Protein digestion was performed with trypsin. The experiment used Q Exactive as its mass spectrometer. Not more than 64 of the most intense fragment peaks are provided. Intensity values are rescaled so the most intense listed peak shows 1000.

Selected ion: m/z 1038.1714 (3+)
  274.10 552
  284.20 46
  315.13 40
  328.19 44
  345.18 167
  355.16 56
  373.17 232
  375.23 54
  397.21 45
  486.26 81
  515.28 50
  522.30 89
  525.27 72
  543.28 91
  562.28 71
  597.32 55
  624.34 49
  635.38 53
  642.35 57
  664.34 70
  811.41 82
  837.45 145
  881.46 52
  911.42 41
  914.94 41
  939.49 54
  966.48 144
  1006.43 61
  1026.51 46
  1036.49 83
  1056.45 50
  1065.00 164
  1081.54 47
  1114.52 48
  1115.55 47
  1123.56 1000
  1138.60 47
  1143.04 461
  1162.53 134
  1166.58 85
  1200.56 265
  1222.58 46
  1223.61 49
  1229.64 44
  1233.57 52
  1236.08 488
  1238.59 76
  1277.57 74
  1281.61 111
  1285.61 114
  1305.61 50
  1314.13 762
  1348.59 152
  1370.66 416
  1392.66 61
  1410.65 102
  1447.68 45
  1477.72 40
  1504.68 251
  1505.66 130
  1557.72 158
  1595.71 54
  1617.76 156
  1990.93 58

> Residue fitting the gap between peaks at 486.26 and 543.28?
Subtraction gives 57.02, which matches the residue mass of glycine (G) (57.02).

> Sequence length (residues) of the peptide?
Residue count: 30.

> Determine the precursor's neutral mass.
Computed: 3111.492 Da. Method: (m/z − 1.00728) × 3.

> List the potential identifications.
SADVLGVADGVGGWRDYGVDPSQFSGTLMR [90%]

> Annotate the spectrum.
[(274.10, "b3"), (328.19, "int. DVL"), (345.18, "a4"), (355.16, "b4-18"), (373.17, "b4"), (397.21, "y7-18^2+"), (486.26, "b5"), (515.28, "a6"), (525.27, "b6-18"), (543.28, "b6"), (562.28, "y10^2+"), (624.34, "b7-18"), (642.35, "b7"), (664.34, "y6"), (811.41, "y7"), (914.94, "y16^2+"), (939.49, "y8"), (966.48, "b11-18"), (1026.51, "y9"), (1036.49, "y18^2+"), (1065.00, "y19^2+"), (1114.52, "y20^2+"), (1123.56, "y10"), (1143.04, "y21^2+"), (1200.56, "y22^2+"), (1236.08, "y23^2+"), (1238.59, "y11"), (1285.61, "y24^2+"), (1305.61, "y25-17^2+"), (1314.13, "y25^2+"), (1370.66, "y26^2+"), (1477.72, "y28^2+"), (1557.72, "y14")]

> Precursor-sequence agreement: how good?
m/z calculated: 1038.1646. Resulting error: +6.5 ppm.

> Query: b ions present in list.
b3, b4, b5, b6 and b7.